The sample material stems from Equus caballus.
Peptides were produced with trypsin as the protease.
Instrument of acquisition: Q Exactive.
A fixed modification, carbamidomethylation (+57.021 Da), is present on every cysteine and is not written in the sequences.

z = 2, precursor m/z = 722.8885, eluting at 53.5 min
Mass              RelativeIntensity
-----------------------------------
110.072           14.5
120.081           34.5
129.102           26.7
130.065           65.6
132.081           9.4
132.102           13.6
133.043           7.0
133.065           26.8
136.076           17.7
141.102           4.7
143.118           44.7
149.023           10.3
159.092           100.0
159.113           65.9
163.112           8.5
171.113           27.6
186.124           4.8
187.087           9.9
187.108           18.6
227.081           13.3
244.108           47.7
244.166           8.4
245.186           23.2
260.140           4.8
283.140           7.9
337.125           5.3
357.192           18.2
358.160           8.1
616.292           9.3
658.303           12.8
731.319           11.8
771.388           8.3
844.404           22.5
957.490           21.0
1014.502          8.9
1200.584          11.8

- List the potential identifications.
  SVDGKEDLIWGLL [99%]

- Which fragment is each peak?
  m/z 132.10: y1
m/z 159.09: imm. W
m/z 159.11: a2
m/z 187.11: b2
m/z 245.19: y2
m/z 357.19: int IWG
m/z 358.16: int EDL
m/z 616.29: b6
m/z 731.32: b7
m/z 844.40: b8
m/z 957.49: b9
m/z 1200.58: b11

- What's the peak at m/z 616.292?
  m/z 616.292 is b6: the first 6 residues (SVDGKE), charge 1+.

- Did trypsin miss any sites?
  The chain stayed uncut after K5, which makes 1.

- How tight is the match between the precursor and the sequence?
  The calculated value is m/z 722.8877, and the resulting error is +1.0 ppm.

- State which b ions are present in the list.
  b2, b6, b7, b8, b9 and b11.